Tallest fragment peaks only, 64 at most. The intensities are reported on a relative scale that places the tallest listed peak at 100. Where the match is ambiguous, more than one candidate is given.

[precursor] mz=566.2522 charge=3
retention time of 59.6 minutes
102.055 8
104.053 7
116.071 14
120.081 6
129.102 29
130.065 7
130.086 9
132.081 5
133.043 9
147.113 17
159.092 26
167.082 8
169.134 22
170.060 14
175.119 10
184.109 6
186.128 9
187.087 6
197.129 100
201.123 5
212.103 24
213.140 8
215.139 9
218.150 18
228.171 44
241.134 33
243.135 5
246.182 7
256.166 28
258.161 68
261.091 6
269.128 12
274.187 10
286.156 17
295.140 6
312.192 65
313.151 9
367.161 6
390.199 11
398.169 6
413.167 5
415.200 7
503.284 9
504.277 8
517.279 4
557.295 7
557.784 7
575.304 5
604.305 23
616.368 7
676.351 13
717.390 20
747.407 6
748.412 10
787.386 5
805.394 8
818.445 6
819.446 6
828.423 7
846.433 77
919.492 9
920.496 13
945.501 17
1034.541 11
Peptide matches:
* MEDSVGC(cam)LETAEEVK	strong, 90%
Chemical formula: C68H113N17O29S2 | Calculated monoisotopic mass: 1695.7332 Da | Error: +1.0 ppm | Share of listed intensity explained: 17% | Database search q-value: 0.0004 | Organism: Homo sapiens | Order taken from the database: M1-E2, D3-L8, A11-E13
What each peak is: y2-18 228.171, y1-18 129.102, y1 147.113, y6 676.351, y1-17 130.086, immonium C(cam) 133.043, immonium E 102.055, y7 805.394, y5-18 557.295, y2 246.182, immonium M 104.053, b2 261.091, y5 575.304, y7-18 787.386

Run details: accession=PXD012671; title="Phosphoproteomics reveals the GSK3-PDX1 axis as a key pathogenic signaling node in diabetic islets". The study covers Homo sapiens and Mus musculus. The digestion used trypsin. Instrument and fragmentation method: Q Exactive, HCD.